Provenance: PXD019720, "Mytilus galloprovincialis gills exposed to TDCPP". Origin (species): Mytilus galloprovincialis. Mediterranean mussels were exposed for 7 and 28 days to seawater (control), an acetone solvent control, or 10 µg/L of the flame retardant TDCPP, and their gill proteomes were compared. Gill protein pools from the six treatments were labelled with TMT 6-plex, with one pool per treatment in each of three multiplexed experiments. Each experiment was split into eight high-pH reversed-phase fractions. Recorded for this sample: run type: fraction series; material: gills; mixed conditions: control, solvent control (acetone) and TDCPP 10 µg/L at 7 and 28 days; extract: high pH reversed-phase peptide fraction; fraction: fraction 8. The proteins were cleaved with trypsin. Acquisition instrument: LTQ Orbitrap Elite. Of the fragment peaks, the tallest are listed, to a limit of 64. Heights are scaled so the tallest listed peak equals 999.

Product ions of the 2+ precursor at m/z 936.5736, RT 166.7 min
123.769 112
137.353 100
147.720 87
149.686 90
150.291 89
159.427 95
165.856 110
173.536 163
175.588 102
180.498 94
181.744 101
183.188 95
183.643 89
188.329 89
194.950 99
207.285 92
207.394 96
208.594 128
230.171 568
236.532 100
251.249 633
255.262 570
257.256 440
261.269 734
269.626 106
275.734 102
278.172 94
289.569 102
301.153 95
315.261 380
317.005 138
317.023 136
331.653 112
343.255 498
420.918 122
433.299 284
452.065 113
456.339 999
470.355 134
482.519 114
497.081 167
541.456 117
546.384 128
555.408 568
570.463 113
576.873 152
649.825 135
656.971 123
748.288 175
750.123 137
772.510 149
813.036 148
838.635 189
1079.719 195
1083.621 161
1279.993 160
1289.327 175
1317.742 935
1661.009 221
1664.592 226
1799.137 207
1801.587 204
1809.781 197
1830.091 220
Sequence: [TMT6plex]-ILVPNSTAGMIIGK[TMT6plex] [very likely]
Modifications: a TMT 6/10/11-plex tag on the N-terminus and a TMT 6/10/11-plex tag on K14; Elemental formula: C79[13C]8H152N18[15N]2O22S; Share of listed intensity explained: 32%; Bond coverage: 5 of 13; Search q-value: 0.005; Protein: RNA-binding protein Nova (MGAL_10B056144, A0A8B6DHI6); Taxon: Mytilus galloprovincialis
Identified fragments: 433.30 (y2+) | 546.38 (y3+) | 1317.74 (y11+) | 343.26 (b1+) | 456.34 (b2+) | 555.41 (b3+) | 315.26 (a1+) | 230.17 (intact tag)